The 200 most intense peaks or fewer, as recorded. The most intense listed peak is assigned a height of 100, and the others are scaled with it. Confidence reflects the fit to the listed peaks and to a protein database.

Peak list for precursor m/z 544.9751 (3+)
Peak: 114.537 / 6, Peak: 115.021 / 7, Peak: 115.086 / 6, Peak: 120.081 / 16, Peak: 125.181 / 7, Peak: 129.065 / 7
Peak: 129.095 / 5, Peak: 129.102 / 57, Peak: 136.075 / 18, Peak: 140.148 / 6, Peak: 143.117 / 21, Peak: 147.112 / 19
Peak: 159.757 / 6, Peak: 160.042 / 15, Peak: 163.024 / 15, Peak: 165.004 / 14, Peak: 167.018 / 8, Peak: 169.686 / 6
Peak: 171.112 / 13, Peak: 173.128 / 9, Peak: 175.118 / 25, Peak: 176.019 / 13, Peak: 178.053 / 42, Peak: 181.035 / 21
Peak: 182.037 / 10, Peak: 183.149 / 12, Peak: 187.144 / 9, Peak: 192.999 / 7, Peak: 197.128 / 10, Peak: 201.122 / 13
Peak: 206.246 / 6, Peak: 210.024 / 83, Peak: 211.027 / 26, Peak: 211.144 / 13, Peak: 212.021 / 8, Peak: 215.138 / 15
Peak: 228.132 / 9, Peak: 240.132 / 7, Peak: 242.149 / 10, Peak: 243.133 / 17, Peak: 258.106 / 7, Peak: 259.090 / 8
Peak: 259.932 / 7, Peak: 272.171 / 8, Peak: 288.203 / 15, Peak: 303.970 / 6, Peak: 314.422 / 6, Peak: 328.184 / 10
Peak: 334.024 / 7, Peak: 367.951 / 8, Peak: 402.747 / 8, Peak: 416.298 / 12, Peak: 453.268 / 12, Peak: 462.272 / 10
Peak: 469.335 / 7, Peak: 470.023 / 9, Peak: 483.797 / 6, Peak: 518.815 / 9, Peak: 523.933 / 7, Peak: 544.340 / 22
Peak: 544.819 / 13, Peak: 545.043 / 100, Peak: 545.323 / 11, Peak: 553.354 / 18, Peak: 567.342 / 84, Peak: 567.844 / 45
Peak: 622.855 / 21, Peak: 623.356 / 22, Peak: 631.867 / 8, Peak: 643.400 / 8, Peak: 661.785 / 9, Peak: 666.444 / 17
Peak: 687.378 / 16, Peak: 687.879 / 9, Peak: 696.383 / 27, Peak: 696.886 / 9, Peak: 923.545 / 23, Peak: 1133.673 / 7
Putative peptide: AGLEEPLEQIHKIR (0.99)
PTMs: none; Monoisotopic mass: 1631.8995 Da; Share of listed intensity explained: 33%; Bonds covered: 11 of 13; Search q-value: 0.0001
Ions assigned:
m/z 175.118: y1 +R
m/z 288.203: y2 +I
m/z 416.298: y3 +K
m/z 553.354: y4 +H
m/z 666.444: y5 +I
m/z 923.545: y7 +EQ
m/z 462.272: y7^2
m/z 518.815: y8^2 +L
m/z 1133.673: y9 +P
m/z 567.342: y9^2
m/z 631.867: y10^2 +E
m/z 696.383: y11^2 +E
m/z 129.065: b2 +AG
m/z 242.149: b3 +L
m/z 453.268: y7-H2O^2
m/z 622.855: y10-H2O^2
m/z 623.356: y10-NH3^2
m/z 687.378: y11-H2O^2
m/z 567.844: y9^2 M+1
m/z 687.879: y11-H2O^2 M+1
m/z 696.886: y11^2 M+1

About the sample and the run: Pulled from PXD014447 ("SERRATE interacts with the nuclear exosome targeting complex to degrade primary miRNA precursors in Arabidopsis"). The sample derives from Arabidopsis thaliana. Co-immunoprecipitation with tagged NEXT complex subunits (ZCCHC8A, ZCCHC8B, RBM7) and SERRATE from Arabidopsis flowers was used to identify interaction partners, compared with control IPs in wild-type Col-0. The study tests whether SERRATE recruits the nuclear exosome targeting complex to degrade primary miRNA precursors. Proteins were cut into peptides with trypsin. The measurements were made on Q Exactive.